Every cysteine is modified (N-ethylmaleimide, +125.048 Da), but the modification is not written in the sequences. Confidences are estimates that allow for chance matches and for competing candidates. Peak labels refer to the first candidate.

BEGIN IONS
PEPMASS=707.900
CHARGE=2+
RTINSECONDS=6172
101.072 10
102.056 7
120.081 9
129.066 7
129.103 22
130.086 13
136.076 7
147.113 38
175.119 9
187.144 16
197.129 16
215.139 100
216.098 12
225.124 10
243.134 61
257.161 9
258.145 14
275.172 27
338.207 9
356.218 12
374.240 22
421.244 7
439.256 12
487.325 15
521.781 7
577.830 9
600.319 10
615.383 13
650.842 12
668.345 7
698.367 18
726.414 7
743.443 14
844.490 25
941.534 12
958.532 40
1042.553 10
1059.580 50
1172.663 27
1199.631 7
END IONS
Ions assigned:
- 101.07: immonium Q
- 102.06: a1
- 129.10: y1-H2O
- 130.09: y1-NH3
- 147.11: y1
- 215.14: a2
- 216.10: internal TN
- 225.12: b2-H2O
- 243.13: b2
- 257.16: y2-H2O
- 258.15: y2-NH3
- 275.17: y2
- 338.21: b3-H2O
- 356.22: b3
- 374.24: y3
- 439.26: b4-H2O
- 487.33: y4
- 521.78: y9-NH3^2+
- 577.83: y10-H2O^2+
- 615.38: y5
- 726.41: y6-NH3
- 743.44: y6
- 844.49: y7
- 958.53: y8
- 1042.55: y9-NH3
- 1059.58: y9
- 1172.66: y10
Peptide call: EILTNTQQLVQK [99%]
Modified residues: none; Elemental formula: C61H107N17O21; Theoretical neutral mass: 1413.7827 Da; Share of listed intensity explained: 81%; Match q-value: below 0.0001; Protein match: DNA polymerase alpha catalytic subunit (PolA1, P26019); Species: Drosophila melanogaster

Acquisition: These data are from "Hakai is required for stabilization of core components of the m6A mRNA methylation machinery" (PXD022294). The sample originates from Drosophila melanogaster. The sample: strain: S2R+; material: cells; genotype: control knockdown (lacZ dsRNA). The digest was prepared with trypsin. Instrument: Q Exactive Plus, HCD.